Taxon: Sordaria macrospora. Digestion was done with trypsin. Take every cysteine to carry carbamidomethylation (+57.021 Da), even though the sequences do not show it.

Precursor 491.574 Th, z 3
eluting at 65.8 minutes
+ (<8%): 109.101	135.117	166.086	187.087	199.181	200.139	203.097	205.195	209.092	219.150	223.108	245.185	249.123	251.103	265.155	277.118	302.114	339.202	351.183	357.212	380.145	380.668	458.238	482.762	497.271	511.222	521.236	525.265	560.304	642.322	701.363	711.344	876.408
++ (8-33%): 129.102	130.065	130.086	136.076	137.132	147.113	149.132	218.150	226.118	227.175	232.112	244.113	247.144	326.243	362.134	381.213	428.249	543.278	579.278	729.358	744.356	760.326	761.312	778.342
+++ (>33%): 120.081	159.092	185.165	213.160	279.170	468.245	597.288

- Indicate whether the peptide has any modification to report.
  None.

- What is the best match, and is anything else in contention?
  DKLADWFESYAK
Probability correct: 99%

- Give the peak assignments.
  [(120.081, "F immonium"), (597.288, "y5"), (468.245, "y4"), (159.092, "W immonium"), (218.150, "y2"), (744.356, "y6"), (543.278, "b5"), (729.358, "b6"), (129.102, "y1-18"), (579.278, "y5-18"), (136.076, "Y immonium"), (147.113, "y1"), (428.249, "b4"), (362.134, "internal ESY-18"), (381.213, "y3"), (226.118, "b2-18"), (130.086, "y1-17"), (339.202, "b3-18"), (277.118, "internal FE"), (357.212, "b3"), (525.265, "b5-18"), (249.123, "internal FE-28"), (223.108, "internal SY-28"), (701.363, "a6"), (200.139, "y2-18"), (711.344, "b6-18"), (380.145, "internal ESY"), (251.103, "internal SY"), (302.114, "internal DW")]

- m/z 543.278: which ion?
  m/z 543.278 represents b5, namely the first 5 residues (DKLAD), charge 1+.